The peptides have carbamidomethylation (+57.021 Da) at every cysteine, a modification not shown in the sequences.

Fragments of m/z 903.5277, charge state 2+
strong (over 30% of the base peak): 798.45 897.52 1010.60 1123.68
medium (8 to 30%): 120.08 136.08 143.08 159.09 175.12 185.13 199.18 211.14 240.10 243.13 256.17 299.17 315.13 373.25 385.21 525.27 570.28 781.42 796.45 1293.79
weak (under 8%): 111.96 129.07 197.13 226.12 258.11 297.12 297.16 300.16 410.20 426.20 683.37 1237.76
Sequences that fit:
- AAIEQGLLLVPAGAEVVR | 0.99
PTMs: none | Formula: C81H140N22O24 | Calculated monoisotopic mass: 1805.0411 Da | Share of listed intensity explained: 88% | Neutral mass: 1805.041 Da | Order not shown by the fragments: P11-E15
Fragment annotation:
y8	798.45
y10	1010.60
y9	897.52
y11	1123.68
y13	1293.79
y1	175.12
b3	256.17
PAGAEV internal	525.27
IE internal	243.13
b4	385.21
AI internal	185.13
EQ-H2O internal	240.10
EQG internal	315.13
b8	796.45
b2	143.08
y3	373.25
y8-NH3	781.42
b6	570.28
QGL internal	299.17
PAGAE internal	426.20
b7	683.37
EQ internal	258.11
AG internal	129.07
AEV internal	300.16
PAG internal	226.12
PAGA internal	297.16
EQG-H2O internal	297.12
VP internal	197.13

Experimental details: The sample under study is from Synechococcus elongatus PCC 7942 = FACHB-805. Conditions of this sample: strain: PCC 7942; material: isolated thylakoid membranes; genotype: wild type; medium: BG11; treatment: growth light (40 µmol photons m-2 s-1); time: 14 days. Protein digestion was performed with trypsin. Source instrument: Q Exactive.